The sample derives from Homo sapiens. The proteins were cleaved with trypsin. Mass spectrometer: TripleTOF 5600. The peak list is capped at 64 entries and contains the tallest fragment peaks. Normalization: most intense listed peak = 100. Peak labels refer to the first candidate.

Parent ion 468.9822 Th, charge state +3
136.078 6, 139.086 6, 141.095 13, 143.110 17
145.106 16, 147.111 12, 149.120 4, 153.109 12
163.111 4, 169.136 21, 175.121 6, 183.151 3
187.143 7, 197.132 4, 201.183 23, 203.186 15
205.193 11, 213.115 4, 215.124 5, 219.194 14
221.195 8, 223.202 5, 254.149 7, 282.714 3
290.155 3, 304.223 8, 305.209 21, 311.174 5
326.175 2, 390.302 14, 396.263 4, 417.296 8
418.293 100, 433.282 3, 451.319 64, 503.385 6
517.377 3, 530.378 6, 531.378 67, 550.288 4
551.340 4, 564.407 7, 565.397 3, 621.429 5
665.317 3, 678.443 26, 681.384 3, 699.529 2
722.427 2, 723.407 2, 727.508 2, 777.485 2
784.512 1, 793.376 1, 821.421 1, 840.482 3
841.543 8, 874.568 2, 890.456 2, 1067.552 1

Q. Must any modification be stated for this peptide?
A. Yes, it has an iTRAQ 8-plex tag on the N-terminus and an iTRAQ 8-plex tag on K8.

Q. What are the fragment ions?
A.
* 254.149 = int PVG
* 311.174 = int PVGG
* 390.302 = a1
* 418.293 = b1
* 451.319 = y1
* 503.385 = a2
* 531.378 = b2
* 564.407 = y2
* 621.429 = y3
* 678.443 = y4
* 727.508 = b4
* 784.512 = b5
* 841.543 = b6
* 874.568 = y6

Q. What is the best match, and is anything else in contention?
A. (itraq8)-ILPVGGIK(itraq8) (secure)